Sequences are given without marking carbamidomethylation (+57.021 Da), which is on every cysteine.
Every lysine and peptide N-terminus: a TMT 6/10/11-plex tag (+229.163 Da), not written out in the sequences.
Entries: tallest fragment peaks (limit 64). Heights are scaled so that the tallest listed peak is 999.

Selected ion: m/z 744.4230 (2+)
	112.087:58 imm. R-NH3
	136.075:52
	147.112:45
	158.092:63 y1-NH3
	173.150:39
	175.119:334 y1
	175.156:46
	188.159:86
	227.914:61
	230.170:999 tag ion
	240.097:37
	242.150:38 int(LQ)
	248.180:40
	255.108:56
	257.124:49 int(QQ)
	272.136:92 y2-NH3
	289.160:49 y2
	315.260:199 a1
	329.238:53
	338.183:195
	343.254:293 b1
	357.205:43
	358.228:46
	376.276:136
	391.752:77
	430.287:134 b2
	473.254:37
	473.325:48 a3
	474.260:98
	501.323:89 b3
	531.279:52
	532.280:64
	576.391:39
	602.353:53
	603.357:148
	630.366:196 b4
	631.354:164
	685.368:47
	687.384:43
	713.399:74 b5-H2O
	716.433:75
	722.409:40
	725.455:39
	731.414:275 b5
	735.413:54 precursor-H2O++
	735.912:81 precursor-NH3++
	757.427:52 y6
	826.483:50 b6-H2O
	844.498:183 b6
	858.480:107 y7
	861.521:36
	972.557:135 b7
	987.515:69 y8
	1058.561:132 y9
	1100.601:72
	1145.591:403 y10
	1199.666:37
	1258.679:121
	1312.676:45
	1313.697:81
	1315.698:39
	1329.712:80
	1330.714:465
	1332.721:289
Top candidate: LSAETLQQVNR 0.99
Mods: only the fixed ones
Elemental formula: C60[13C]4H111N18[15N]O21
Precursor error: +0.5 ppm
Bond coverage: 9 of 10
Protein's organism: Homo sapiens
Precursor neutral mass: 1486.831 Da
Order not fixed by the main ion series: Q8-V9

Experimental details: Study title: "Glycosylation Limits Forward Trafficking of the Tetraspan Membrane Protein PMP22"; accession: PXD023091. In terms of species, the sample is from Homo sapiens. Digestion protease: trypsin. The peptide ions were fragmented by HCD.